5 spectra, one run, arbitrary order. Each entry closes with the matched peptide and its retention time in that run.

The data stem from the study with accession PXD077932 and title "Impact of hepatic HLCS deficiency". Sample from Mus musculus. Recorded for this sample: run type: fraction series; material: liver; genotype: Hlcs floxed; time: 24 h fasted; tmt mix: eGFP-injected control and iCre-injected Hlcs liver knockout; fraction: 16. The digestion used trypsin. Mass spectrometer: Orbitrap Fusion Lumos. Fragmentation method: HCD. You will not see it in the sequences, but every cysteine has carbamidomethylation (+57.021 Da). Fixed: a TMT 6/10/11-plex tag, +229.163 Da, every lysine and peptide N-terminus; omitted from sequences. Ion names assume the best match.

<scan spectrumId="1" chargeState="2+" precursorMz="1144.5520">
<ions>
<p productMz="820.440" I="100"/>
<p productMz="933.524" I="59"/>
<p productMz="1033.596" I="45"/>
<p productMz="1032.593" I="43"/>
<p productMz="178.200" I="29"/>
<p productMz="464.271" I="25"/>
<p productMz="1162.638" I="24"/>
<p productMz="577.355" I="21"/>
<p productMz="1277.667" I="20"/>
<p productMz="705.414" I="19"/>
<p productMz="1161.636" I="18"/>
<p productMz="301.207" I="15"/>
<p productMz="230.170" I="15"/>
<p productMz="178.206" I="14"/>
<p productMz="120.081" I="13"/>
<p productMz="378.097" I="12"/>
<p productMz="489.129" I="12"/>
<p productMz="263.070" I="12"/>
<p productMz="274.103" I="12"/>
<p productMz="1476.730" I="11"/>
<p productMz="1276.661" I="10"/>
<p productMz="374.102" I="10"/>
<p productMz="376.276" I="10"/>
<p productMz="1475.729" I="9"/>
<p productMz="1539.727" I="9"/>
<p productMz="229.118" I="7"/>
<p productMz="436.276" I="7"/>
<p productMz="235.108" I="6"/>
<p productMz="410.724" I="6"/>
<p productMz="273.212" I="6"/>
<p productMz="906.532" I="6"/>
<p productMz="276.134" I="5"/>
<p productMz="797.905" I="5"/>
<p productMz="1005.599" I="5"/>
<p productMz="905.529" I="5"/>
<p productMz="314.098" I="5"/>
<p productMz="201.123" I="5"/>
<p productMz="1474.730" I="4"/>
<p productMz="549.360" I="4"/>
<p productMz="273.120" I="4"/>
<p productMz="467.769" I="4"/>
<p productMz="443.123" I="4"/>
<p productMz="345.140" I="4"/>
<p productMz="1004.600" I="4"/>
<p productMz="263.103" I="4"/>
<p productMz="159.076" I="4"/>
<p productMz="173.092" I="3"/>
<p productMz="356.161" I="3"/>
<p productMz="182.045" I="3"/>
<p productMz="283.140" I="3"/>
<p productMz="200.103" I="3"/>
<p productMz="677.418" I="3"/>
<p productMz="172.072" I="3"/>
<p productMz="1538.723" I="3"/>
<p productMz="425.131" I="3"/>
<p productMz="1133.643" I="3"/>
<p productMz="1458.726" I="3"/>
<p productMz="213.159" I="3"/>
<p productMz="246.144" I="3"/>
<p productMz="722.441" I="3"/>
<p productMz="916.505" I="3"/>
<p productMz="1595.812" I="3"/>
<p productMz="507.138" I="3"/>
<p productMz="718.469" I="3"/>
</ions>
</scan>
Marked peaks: 120.081: imm. F, 159.076: int(TG), 172.072: int(GN), 173.092: int(AT), 200.103: int(QA), 213.159: int(LV), 229.118: y2-NH3, 230.170: whole tag, 235.108: int(DF-CO), 246.144: y2, 263.070: int(DM(ox)), 263.103: int(DF), 273.120: int(TGN), 273.212: a1, 276.134: int(FQ), 301.207: b1, 378.097: int(DM(ox)D), 436.276: a2, 464.271: b2, 507.138: int(EDM(ox)D), 549.360: a3, 577.355: b3, 677.418: a4, 705.414: b4, 820.440: b5, 905.529: a6, 906.532: a6 13C, 916.505: b6-NH3, 933.524: b6, 1004.600: a7, 1032.593: b7, 1033.596: b7 13C, 1133.643: a8, 1161.636: b8, 1162.638: b8 13C, 1276.661: b9, 1474.730: b11-CH4SO, 1538.723: b11
Leading candidate: AYLQDLVEDM(ox)DFQATGNI
Assignment confidence: high, 99%
Elution time: 72.5 minutes

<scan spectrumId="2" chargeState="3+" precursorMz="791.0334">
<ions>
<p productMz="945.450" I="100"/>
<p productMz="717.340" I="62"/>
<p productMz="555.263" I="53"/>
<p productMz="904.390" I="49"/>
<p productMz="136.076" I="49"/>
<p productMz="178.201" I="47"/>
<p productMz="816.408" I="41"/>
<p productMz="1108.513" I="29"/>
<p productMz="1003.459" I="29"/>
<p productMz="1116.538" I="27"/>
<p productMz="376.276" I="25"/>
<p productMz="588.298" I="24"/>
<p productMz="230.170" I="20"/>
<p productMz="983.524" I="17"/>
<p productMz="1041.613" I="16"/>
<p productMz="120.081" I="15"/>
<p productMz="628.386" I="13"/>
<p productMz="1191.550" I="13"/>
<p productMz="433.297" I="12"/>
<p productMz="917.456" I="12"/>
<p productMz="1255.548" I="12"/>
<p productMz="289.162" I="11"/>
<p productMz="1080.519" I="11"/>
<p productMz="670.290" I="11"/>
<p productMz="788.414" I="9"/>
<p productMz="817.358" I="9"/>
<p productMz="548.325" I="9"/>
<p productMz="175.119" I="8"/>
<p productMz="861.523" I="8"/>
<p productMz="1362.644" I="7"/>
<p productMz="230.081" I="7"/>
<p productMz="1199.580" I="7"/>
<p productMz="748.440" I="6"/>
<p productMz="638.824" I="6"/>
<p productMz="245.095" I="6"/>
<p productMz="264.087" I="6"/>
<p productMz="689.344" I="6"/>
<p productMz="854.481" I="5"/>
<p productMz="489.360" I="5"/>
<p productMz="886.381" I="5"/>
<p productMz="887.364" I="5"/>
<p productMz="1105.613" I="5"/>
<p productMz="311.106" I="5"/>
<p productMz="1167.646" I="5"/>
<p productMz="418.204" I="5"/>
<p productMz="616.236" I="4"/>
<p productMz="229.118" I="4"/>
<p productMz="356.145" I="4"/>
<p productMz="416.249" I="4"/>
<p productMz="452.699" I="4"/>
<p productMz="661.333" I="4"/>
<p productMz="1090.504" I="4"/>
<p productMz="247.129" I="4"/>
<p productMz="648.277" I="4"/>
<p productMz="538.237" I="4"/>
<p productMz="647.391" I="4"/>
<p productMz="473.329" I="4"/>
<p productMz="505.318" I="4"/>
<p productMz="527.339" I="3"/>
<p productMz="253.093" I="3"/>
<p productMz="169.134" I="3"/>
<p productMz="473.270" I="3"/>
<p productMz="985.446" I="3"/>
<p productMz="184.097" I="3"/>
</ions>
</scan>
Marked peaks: 120.081: imm. F, 136.076: imm. Y, 175.119: y1, 229.118: int(EV), 230.170: whole tag, 253.093: int(DH), 289.162: y2, 311.106: int(YM(ox)), 416.249: b1, 418.204: y3, 452.699: y7²⁺, 473.270: b2, 538.237: y4-NH3, 555.263: y4, 588.298: b3, 670.290: y5, 689.344: a4, 717.340: b4, 788.414: a5, 816.408: b5, 817.358: y6, 886.381: y7-H2O, 887.364: y7-NH3, 904.390: y7, 917.456: a6, 945.450: b6, 985.446: y8-H2O, 1003.459: y8, 1080.519: a7, 1090.504: b7-H2O, 1108.513: b7, 1116.538: y9, 1191.550: b8-CH4SO, 1199.580: y10-CH4SO, 1255.548: b8, 1362.644: y11-CH4SO
Leading candidate: WGDEVEYM(ox)LVSFDHENR
Assignment confidence: high, 99%
Elution time: 67.7 minutes

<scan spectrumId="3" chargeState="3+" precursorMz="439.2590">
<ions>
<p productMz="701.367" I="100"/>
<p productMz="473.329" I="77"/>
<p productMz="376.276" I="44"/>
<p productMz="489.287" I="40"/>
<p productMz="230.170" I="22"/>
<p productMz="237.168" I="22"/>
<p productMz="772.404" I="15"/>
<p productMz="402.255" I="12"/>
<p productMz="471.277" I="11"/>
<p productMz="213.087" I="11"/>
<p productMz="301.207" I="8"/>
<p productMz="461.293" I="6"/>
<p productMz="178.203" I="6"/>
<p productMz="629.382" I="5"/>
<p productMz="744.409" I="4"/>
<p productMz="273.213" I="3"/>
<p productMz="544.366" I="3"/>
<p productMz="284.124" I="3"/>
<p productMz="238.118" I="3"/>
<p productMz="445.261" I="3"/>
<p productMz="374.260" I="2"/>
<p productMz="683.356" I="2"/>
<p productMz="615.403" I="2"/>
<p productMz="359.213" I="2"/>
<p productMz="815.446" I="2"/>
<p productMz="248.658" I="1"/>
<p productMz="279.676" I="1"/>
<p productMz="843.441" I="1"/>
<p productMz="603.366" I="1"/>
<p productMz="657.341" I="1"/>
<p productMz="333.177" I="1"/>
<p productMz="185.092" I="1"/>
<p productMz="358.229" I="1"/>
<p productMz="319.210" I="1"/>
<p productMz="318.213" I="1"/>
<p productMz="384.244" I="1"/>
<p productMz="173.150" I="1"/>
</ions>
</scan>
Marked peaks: 185.092: int(SP), 213.087: int(PD), 230.170: whole tag, 237.168: y2²⁺, 273.213: a1, 284.124: int(PDA), 301.207: b1, 374.260: a2, 376.276: y1, 384.244: b2-H2O, 402.255: b2, 461.293: a3, 471.277: b3-H2O, 473.329: y2, 489.287: b3, 544.366: y3, 615.403: y4, 683.356: b5-H2O, 701.367: b5, 744.409: a6, 772.404: b6, 815.446: a7, 843.441: b7
Leading candidate: ATSPDAAPK
Assignment confidence: high, 99%
Elution time: 25.7 minutes

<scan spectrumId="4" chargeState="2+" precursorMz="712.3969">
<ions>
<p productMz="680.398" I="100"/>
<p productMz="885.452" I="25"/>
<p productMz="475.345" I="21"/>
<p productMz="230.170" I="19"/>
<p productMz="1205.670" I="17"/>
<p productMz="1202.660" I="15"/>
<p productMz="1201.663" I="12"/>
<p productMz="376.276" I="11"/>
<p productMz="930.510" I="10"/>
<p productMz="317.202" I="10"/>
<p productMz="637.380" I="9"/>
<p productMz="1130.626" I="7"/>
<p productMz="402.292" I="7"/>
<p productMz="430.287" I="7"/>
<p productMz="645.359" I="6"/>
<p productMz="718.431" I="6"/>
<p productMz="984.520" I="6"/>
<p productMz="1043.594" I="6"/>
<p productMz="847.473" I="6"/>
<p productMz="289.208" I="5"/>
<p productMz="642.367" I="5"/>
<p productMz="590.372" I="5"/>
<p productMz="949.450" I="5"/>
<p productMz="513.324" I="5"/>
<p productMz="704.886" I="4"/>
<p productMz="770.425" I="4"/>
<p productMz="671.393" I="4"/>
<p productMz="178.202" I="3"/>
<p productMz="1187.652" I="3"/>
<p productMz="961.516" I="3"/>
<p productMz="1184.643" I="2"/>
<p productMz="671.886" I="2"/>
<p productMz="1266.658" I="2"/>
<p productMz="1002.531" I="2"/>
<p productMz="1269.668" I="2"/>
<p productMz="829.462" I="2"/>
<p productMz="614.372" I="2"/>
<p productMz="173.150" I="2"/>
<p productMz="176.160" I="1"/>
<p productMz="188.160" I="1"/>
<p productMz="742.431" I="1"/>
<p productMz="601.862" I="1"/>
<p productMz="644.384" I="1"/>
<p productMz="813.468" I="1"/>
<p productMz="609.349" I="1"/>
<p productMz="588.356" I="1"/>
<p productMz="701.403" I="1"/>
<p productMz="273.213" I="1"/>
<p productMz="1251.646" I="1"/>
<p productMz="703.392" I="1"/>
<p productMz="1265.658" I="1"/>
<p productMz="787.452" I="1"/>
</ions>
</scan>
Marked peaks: 230.170: whole tag, 289.208: a1, 317.202: b1, 376.276: y1, 402.292: a2, 430.287: b2, 475.345: y2, 513.324: b3-CH4SO, 590.372: y3, 642.367: b4-CH4SO, 680.398: prec-CH4SO²⁺, 701.403: y4-NH3, 703.392: prec-H2O²⁺, 718.431: y4, 770.425: b5-CH4SO, 829.462: y5-H2O, 847.473: y5, 885.452: b6-CH4SO, 930.510: y6-CH4SO, 949.450: b6, 984.520: b7-CH4SO, 1043.594: y7-CH4SO
Leading candidate: SLM(ox)EQDVK
Assignment confidence: high, 98%
Elution time: 36.0 minutes

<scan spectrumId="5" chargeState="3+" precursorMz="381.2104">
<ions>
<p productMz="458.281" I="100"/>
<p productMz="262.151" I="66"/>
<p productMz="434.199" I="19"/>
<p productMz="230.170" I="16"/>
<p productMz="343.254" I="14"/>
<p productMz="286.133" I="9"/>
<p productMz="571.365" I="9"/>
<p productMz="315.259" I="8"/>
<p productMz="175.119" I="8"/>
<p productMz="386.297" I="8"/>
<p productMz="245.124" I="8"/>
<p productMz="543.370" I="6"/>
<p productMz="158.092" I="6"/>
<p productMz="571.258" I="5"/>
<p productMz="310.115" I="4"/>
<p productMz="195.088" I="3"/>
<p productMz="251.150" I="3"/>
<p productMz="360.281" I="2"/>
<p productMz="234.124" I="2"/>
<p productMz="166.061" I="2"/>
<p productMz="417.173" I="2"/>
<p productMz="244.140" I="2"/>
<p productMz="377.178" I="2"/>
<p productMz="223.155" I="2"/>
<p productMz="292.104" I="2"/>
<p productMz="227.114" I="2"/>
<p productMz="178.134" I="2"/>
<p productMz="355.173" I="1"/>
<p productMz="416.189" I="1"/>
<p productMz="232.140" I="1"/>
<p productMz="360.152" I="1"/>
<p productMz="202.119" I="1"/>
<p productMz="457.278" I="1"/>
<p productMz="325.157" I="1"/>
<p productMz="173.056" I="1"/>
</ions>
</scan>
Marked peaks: 158.092: y1-NH3, 173.056: int(GD), 175.119: y1, 195.088: int(HG), 223.155: int(LH-CO), 230.170: whole tag, 244.140: y2-H2O, 245.124: y2-NH3, 251.150: int(LH), 262.151: y2, 286.133: y5²⁺, 310.115: int(HGD), 315.259: a1, 343.254: b1, 360.152: y3-NH3, 377.178: y3, 416.189: y4-H2O, 417.173: y4-NH3, 434.199: y4, 458.281: b2, 543.370: a3, 571.258: y5, 571.365: b3
Leading candidate: LDLHGDSR
Assignment confidence: high, 99%
Elution time: 31.4 minutes